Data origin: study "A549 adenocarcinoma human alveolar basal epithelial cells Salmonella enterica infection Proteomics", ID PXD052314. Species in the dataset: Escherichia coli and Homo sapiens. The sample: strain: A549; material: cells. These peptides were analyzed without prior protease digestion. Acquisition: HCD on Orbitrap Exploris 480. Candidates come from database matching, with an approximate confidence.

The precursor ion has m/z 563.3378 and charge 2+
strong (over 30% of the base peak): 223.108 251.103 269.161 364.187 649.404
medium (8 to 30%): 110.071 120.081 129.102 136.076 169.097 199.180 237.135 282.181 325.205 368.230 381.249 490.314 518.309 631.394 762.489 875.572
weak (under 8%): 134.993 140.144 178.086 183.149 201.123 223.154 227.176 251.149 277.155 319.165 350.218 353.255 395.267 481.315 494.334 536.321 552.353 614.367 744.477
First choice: SYLLPAIVHI [99%]
Chemical formula: C55H88N12O13
Calculated mass: 1124.6594 Da
Precursor mass error: +1.5 ppm
Bond coverage: 7 of 9
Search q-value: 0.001
Source protein: Probable ATP-dependent RNA helicase DDX5 (DDX5, P17844)
Location: 147-156
Taxon: Homo sapiens
Order not shown by the fragments: S1-Y2, H9-I10
Annotated peaks:
ion	m/z
imm(H)	110.071
imm(Y)	136.076
int PA	169.097
int LL-CO	199.180
a(2)	223.108
int LL	227.176
int VH	237.135
b(2)	251.103
y(2)-H2O	251.149
y(2)	269.161
int YL	277.155
int LPA	282.181
y(6)++	325.205
y(3)-H2O	350.218
b(3)	364.187
y(3)	368.230
int PAIV	381.249
int LLPA	395.267
y(4)	481.315
int PAIVH	518.309
y(5)	552.353
y(6)	649.404
y(7)	762.489
y(8)	875.572